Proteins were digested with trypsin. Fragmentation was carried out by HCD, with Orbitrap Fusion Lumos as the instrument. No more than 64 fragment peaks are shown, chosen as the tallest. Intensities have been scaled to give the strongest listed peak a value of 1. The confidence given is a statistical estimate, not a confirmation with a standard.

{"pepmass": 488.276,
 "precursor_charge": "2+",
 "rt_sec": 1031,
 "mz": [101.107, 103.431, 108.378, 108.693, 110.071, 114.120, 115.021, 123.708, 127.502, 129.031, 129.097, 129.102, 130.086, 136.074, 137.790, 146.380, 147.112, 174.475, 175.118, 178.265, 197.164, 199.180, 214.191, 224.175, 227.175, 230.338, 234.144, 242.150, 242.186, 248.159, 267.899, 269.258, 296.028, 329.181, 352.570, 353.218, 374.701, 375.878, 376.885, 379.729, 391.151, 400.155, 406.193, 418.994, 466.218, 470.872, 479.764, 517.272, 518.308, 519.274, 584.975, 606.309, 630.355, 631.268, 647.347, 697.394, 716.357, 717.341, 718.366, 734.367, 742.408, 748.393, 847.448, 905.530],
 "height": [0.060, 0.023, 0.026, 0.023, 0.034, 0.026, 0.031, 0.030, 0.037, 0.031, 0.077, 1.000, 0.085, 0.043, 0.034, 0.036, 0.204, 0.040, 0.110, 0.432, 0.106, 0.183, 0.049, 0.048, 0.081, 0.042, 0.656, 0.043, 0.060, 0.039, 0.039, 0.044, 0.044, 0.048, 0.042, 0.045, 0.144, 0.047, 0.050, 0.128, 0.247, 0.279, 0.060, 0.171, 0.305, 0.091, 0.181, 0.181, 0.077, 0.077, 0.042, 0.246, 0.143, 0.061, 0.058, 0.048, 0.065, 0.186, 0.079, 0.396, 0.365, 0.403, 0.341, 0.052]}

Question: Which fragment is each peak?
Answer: {"y1 +K": 147.112, "y2 +S": 234.144, "y4 +GD": 406.193, "y5 +L": 519.274, "y6 +S": 606.309, "y7 +Q": 734.367, "y8 +I": 847.448, "b2 +KI": 242.186, "b7": 742.408, "y1-H2O": 129.102, "y1-NH3": 130.086, "y7-H2O": 716.357, "y7-NH3": 717.341, "b2-H2O": 224.175, "b3-NH3": 353.218, "a1": 101.107, "a2": 214.191, "precursor-NH3 2+": 479.764, "IQS internal": 329.181}

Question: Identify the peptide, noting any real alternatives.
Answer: KIQSLGDSK
Conf.: 0.99